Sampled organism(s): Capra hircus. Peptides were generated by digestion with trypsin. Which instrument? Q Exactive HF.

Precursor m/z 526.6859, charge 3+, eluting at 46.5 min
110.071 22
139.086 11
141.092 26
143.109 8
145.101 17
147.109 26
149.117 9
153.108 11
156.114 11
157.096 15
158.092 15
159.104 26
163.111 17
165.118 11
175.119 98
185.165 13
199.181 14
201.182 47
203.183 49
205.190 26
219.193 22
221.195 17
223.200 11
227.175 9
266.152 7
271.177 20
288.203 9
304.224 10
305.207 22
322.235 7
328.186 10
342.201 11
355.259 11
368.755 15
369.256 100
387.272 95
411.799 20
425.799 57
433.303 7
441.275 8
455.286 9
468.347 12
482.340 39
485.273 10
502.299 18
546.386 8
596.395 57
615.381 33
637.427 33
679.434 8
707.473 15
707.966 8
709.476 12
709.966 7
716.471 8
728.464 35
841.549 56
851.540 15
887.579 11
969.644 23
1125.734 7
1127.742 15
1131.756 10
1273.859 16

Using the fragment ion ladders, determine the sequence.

The precursor's neutral mass is 1577.036 Da, given m/z 526.6859 and charge 3+.

In the y series, reading runs from the C-terminus and begins at water plus a proton (19.018):
y1 175.119: +156.101 = R
y2 288.203: +113.084 = L/I
y3 387.272: +99.069 = V
y4 502.299: +115.027 = D
y5 615.381: +113.082 = L/I
y6 728.464: +113.083 = L/I
y7 841.549: +113.085 = L/I
Remainder from the last y ion to MH+: 736.49 = K(+304.21) with the terminal +304.21

The sequence assigned to this spectrum is [iTRAQ8plex]-K[iTRAQ8plex]LIIDVIR, and its computed mass is 1577.049 Da. Note that the steps do not separate L from I.

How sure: near certain, 99%
Assignments: 158.092 y1-NH3, 175.119 y1, 199.181 LI-CO internal, 227.175 LI internal, 271.177 y2-NH3, 288.203 y2, 328.186 IDV internal, 342.201 IID internal, 369.256 b1^2, 387.272 y3, 425.799 b2^2, 455.286 LIID internal, 482.340 b3^2, 485.273 y4-NH3, 502.299 y4, 596.395 b5^2, 615.381 y5, 637.427 b6-NH3^2, 728.464 y6, 841.549 y7, 1273.859 b6-NH3